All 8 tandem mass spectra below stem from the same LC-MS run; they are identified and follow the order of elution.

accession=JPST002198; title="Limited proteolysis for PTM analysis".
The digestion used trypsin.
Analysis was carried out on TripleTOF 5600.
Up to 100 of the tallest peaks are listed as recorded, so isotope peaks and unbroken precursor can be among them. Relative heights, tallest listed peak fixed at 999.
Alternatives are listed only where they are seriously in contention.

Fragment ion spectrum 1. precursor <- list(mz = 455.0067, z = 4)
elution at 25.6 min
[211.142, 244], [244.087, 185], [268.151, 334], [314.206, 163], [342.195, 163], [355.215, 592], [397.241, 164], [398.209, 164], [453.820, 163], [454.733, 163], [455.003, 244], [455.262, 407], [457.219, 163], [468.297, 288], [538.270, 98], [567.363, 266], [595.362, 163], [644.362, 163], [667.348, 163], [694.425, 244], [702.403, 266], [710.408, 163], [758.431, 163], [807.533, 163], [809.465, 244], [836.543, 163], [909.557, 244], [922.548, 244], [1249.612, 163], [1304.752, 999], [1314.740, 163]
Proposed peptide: LGDQVDGQRPLAVIHAK (prob. 0.90)
Theoretical neutral mass: 1815.9955 Da | Mass error: +1.2 ppm | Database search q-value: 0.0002 | Order taken from the database: L1-Q4, G7-A12, H15-K17
What each peak is: 355.215 is y3, 397.241 is y11^3+, 457.219 is int DGQR, 468.297 is y4, 567.363 is y5, 595.362 is y11^2+, 644.362 is y12-NH3^2+, 702.403 is y13^2+, 1304.752 is y12

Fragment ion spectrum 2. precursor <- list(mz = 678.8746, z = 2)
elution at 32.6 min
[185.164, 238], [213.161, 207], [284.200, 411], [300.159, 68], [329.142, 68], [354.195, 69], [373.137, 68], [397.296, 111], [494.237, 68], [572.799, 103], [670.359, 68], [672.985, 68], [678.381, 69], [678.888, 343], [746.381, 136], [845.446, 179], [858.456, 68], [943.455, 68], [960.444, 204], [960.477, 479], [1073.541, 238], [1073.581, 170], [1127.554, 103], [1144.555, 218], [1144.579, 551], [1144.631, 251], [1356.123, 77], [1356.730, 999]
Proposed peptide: VIAIDVNDEQLK (prob. 0.90)
Theoretical neutral mass: 1355.7296 Da | Mass error: +3.7 ppm | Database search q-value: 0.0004 | Order taken from the database: V1-I2, N7-K12
What each peak is: 185.164 is a2, 213.161 is b2, 284.200 is b3, 300.159 is int AID, 373.137 is int DEQ, 572.799 is y10^2+, 670.359 is precursor-NH3^2+, 746.381 is y6, 845.446 is y7, 943.455 is y8-NH3, 960.477 is y8, 1073.541 is y9, 1127.554 is y10-NH3, 1144.579 is y10

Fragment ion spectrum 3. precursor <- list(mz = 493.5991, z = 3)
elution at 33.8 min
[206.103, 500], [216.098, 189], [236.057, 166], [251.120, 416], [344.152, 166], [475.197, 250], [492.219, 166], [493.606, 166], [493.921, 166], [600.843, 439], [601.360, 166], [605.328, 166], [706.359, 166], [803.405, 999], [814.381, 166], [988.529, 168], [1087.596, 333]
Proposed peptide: MFIVGKPTIMGER (prob. 0.90)
Theoretical neutral mass: 1477.7785 Da | Mass error: -2.1 ppm | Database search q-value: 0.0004 | Order taken from the database: M1-F2, G5-K6, T8-R13
What each peak is: 251.120 is a2, 344.152 is y3-NH3, 475.197 is y4-NH3, 600.843 is y11^2+, 706.359 is y6, 803.405 is y7, 988.529 is y9, 1087.596 is y10

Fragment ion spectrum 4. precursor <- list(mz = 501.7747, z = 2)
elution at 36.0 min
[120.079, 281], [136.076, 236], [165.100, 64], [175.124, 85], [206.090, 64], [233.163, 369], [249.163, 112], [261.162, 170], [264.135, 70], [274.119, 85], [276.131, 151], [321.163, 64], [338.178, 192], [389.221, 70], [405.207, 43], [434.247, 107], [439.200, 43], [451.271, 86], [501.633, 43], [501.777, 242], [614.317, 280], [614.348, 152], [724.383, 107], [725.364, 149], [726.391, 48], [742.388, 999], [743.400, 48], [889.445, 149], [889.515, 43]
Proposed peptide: LFQYLYR (prob. 0.99)
Theoretical neutral mass: 1001.5335 Da | Mass error: +1.4 ppm | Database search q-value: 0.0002 | Order taken from the database: Y6-R7
What each peak is: 120.079 is imm F, 136.076 is imm Y, 233.163 is a2, 261.162 is b2, 321.163 is y2-NH3, 338.178 is y2, 389.221 is b3, 434.247 is y3-NH3, 439.200 is int FQY, 451.271 is y3, 501.777 is precursor^2+, 725.364 is y5-NH3, 742.388 is y5, 889.445 is y6

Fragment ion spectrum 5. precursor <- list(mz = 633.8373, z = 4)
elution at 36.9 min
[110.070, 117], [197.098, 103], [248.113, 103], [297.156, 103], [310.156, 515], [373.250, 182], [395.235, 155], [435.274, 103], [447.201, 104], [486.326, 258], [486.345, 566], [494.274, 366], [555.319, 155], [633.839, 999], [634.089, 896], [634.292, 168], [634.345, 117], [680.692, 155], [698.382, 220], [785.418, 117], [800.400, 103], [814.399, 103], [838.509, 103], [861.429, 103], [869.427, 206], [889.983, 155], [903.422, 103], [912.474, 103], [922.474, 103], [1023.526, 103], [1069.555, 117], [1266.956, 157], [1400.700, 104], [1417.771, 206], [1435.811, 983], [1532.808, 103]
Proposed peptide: TAHIALM[+15.9949]DIDPTRLEESHIVVR (prob. 0.90)
Theoretical neutral mass: 2531.3166 Da | Mass error: +1.4 ppm | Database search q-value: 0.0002 | Order taken from the database: T1-H3, I4-A5, L6-M7, I9-D10, P11-H18, V20-R22
What each peak is: 110.070 is imm H, 310.156 is b3, 373.250 is y3, 435.274 is int HIAL, 486.345 is y4, 494.274 is b5, 555.319 is y14^3+, 633.839 is precursor^4+, 634.089 is precursor^4+ isotope, 634.345 is precursor^4+ 2nd isotope, 869.427 is b8, 889.983 is y15^2+, 1417.771 is y12-H2O, 1435.811 is y12, 1532.808 is y13-H2O

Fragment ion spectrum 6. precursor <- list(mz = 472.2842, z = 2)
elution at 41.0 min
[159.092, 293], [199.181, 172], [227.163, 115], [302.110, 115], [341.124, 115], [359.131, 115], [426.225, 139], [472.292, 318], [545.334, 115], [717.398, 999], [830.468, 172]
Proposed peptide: LIGDWLVK (prob. 0.90)
Theoretical neutral mass: 942.5539 Da | Mass error: -0.0 ppm | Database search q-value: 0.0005 | Order taken from the database: G3-D4, W5-K8
What each peak is: 159.092 is imm W, 199.181 is a2, 545.334 is y4, 717.398 is y6, 830.468 is y7

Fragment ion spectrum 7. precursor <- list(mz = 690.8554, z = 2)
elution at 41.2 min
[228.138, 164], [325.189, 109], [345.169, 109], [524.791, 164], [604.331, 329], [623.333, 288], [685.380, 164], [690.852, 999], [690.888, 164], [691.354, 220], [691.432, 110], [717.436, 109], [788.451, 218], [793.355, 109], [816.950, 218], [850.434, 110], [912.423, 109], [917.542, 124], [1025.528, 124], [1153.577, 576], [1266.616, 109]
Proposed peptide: VQGALTGMMMTLK (prob. 0.90)
Theoretical neutral mass: 1379.6975 Da | Mass error: -0.9 ppm | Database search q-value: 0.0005 | Order taken from the database: V1-Q2, G3-A4, T6-M8, M9-K13
What each peak is: 228.138 is b2, 623.333 is y5, 912.423 is y8, 1025.528 is y9, 1153.577 is y11

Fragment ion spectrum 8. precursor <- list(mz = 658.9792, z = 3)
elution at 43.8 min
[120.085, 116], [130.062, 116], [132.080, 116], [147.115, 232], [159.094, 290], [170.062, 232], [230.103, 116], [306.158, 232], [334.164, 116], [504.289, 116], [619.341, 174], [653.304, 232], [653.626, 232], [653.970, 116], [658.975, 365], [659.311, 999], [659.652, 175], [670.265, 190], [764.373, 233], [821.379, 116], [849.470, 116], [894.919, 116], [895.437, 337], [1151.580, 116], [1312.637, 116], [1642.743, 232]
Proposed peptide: WFNTNYHYMVPEFVK (prob. 0.99)
Theoretical neutral mass: 1973.9134 Da | Mass error: +1.2 ppm | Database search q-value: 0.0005 | Order taken from the database: T4-N5, Y6-Y8, M9-V10, P11-V14
What each peak is: 147.115 is y1, 159.094 is imm W, 306.158 is a2, 504.289 is y4-H2O, 619.341 is y5, 653.304 is precursor-NH3^3+, 658.975 is precursor^3+, 764.373 is y12^2+, 821.379 is y13^2+, 849.470 is y7, 894.919 is y14^2+, 1312.637 is y10